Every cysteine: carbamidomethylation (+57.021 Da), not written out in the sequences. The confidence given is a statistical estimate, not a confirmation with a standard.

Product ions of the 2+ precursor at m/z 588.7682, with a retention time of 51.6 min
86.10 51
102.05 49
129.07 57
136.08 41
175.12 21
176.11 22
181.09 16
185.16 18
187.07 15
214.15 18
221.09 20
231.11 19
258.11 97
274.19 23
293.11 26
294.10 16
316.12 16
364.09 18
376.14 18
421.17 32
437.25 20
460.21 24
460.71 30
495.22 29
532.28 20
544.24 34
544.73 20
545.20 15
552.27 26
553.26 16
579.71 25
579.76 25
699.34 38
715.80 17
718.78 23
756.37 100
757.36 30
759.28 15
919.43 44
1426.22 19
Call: AGEYGFDYVR (prob. 0.99)
Chemical formula: C54H73N13O17 | Monoisotopic mass: 1175.5247 Da | Backbone bonds with an ion: 9 of 9 | From protein: Succinate--CoA ligase [ADP-forming] subunit beta (sucC, I3R7E5) | Observed mass: 1175.522 Da | Order taken from the database: none
Explained peaks: 129.07 [b2], 136.08 [imm(Y)], 175.12 [y1], 187.07 [internal GE], 221.09 [internal YG], 258.11 [b3], 274.19 [y2], 293.11 [internal EY], 421.17 [b4], 437.25 [y3], 544.24 [y9-H2O 2+], 544.73 [y9-NH3 2+], 552.27 [y4], 553.26 [y9 2+], 579.76 [precursor-H2O 2+], 699.34 [y5], 756.37 [y6], 919.43 [y7]

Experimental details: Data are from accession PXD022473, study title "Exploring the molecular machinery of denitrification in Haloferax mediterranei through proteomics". Species: Haloferax mediterranei ATCC 33500. Conditions of this sample: strain: R-4 (ATCC 33500); material: membrane fraction (detergent micelles); genotype: wild type; treatment: anaerobic with 50 mM nitrate (denitrifying); time: 6 days anaerobic incubation; medium: 20% salt water with 0.5% yeast extract; extract: Triton X-100 solubilised membrane proteins; method: reversed-phase peptide LC, positive ESI QTOF, Auto MS/MS. The digestion used trypsin. Fragmentation = CID.